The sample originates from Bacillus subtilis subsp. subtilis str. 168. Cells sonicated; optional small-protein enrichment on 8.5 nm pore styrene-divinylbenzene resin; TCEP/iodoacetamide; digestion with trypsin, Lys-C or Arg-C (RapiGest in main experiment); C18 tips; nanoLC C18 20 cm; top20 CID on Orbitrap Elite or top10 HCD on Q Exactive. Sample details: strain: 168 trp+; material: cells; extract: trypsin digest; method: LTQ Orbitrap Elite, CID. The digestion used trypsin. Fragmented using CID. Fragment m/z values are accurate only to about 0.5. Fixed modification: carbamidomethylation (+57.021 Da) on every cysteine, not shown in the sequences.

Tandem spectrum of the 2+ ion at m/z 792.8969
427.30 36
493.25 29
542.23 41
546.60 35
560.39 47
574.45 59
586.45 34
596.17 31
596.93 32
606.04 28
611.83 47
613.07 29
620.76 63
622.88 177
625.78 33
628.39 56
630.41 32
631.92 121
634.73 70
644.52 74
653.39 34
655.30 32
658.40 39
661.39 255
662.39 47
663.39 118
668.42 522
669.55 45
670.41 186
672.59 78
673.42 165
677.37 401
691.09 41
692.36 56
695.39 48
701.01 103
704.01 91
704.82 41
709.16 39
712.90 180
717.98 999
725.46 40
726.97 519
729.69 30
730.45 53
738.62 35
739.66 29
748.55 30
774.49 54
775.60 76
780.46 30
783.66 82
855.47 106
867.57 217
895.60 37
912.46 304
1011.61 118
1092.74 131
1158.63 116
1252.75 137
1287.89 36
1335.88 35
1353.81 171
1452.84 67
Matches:
1. IALEFVGHPQCTVN	firm
Mods: only the fixed ones | Molecular formula: C70H109N19O21S | Monoisotopic mass: 1583.7766 Da | Intensity explained: 62% | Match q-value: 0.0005 | Precursor neutral mass: 1583.779 Da
Fragment annotation: 493.25 [y(4)], 855.47 [y(7)], 912.46 [y(8)], 1011.61 [y(9)], 1158.63 [y(10)], 644.52 [y(11)++], 701.01 [y(12)++], 427.30 [b(4)], 574.45 [b(5)], 673.42 [b(6)], 730.45 [b(7)], 867.57 [b(8)], 1092.74 [b(10)], 1252.75 [b(11)], 1353.81 [b(12)], 677.37 [b(12)++], 1452.84 [b(13)], 726.97 [b(13)++], 895.60 [y(8)-NH3], 1335.88 [b(12)-H2O], 668.42 [b(12)-H2O++], 717.98 [b(13)-H2O++ or y(6)]